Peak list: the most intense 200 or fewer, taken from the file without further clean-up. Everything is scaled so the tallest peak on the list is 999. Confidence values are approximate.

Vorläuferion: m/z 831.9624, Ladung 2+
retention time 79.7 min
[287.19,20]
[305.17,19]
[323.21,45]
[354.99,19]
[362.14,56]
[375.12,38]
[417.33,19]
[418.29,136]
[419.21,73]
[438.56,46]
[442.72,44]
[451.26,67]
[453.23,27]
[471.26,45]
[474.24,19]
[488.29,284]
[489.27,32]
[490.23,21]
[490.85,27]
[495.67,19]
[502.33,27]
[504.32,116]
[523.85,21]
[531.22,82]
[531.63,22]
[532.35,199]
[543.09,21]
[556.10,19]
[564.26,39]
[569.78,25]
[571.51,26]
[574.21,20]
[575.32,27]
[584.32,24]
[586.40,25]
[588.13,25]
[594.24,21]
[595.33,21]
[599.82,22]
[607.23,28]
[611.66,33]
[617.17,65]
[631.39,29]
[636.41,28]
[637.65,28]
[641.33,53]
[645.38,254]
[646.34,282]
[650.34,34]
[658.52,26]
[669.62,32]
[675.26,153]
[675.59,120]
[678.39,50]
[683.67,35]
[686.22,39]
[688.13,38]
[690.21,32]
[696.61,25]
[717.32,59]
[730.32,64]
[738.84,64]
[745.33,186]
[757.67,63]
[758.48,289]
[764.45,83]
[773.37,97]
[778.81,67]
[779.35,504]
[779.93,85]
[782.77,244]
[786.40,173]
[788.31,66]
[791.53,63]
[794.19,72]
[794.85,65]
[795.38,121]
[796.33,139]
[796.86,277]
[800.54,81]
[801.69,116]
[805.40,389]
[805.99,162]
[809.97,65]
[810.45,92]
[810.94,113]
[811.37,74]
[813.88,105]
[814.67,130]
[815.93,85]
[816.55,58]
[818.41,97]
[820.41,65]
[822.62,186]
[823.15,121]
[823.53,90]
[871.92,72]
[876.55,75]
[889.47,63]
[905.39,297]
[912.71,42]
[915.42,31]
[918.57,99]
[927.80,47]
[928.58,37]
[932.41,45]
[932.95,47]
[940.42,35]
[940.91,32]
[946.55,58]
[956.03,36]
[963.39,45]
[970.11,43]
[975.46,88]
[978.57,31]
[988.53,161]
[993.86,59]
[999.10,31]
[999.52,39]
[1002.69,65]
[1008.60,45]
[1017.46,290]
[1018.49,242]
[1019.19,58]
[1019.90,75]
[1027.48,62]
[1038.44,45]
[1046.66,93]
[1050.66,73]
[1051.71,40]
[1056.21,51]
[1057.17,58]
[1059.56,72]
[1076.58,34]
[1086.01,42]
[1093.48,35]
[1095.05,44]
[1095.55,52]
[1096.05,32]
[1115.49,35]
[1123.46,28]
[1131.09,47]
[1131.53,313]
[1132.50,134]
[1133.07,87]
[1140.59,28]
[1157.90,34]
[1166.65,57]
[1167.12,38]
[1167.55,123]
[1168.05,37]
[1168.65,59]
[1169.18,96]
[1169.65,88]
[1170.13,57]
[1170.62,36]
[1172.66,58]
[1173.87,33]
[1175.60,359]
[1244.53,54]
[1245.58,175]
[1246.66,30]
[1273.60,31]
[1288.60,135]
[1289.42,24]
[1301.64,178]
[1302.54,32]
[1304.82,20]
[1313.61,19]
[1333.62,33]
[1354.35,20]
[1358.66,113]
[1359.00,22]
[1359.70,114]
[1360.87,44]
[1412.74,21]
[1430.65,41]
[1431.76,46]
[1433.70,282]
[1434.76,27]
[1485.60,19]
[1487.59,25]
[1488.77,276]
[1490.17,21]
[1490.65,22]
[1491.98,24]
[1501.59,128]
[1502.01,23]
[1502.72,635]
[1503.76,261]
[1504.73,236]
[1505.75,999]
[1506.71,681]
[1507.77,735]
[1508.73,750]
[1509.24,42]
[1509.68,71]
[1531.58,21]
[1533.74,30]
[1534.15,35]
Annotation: 362.14 b1+, 375.12 y3+, 471.26 y4-NH3+, 488.29 y4+, 489.27 y4+ isotope, 504.32 a3+, 532.35 b3+, 645.38 b4+, 745.33 y7+, 758.48 b5+, 823.15 parent-H2O++, 905.39 y8+, 918.57 b6+, 975.46 b7+, 1018.49 y9+, 1046.66 b8+, 1131.53 y10+, 1132.50 y10+ isotope, 1175.60 b9+, 1288.60 b10+, 1289.42 b10+ isotope, 1301.64 y12+, 1302.54 y12+ isotope, 1359.70 b11+, 1360.87 b11+ isotope, 1488.77 b12+
Best candidate: (+304.21)-GGLLLC(+57.02)GAELAER
Estimated confidence: confident, 99%
Modifications: a TMTpro tag on the N-terminus and carbamidomethylation on C6; Chemical formula: C65[13C]7H124N18[15N]2O22S; Monoisotopic mass: 1661.9095 Da; Cleavages seen: 11 of 12; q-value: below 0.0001; Protein's organism: Streptomyces formicae

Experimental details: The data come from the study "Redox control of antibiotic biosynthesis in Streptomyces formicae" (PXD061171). The sample derives from Streptomyces formicae. Protease used: trypsin. Fragment spectra were generated by CID and measured on Orbitrap Eclipse. MS2 resolution: low (0.5 m/z tolerance).